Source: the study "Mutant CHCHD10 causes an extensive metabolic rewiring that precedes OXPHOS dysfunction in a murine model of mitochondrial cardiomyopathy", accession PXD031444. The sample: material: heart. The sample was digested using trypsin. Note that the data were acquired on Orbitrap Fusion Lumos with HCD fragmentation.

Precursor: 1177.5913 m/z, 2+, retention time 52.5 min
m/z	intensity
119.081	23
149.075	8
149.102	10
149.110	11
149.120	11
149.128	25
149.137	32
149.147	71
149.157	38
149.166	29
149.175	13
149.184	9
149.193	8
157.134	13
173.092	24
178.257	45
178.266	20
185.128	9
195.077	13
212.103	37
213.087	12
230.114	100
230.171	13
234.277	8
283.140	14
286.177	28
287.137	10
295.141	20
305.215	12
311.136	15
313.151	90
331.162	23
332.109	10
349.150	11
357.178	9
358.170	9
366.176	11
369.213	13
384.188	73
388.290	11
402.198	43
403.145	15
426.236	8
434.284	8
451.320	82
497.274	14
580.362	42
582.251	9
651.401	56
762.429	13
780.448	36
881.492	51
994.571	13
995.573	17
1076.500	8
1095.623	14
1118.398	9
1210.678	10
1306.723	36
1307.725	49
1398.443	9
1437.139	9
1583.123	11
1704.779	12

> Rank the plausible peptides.
TQTAIASEDMPNTLTEAEK[TMTpro]
Certainty: almost certain

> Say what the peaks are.
AI-CO internal (157.134); TA internal (173.092); AI internal (185.128); b2-H2O (212.103); b2-NH3 (213.087); b2 (230.114); TAI internal (286.177); whole tag (305.215); b3-H2O (313.151); b3 (331.162); SED internal (332.109); b4-H2O (384.188); b4 (402.198); ASED internal (403.145); PNTL internal (426.236); y1 (451.320); b5-H2O (497.274); y2 (580.362); y3 (651.401); y4-H2O (762.429); y4 (780.448); y5 (881.492); y6 (994.571); y7 (1095.623); y9 (1306.723); y9+i (1307.725)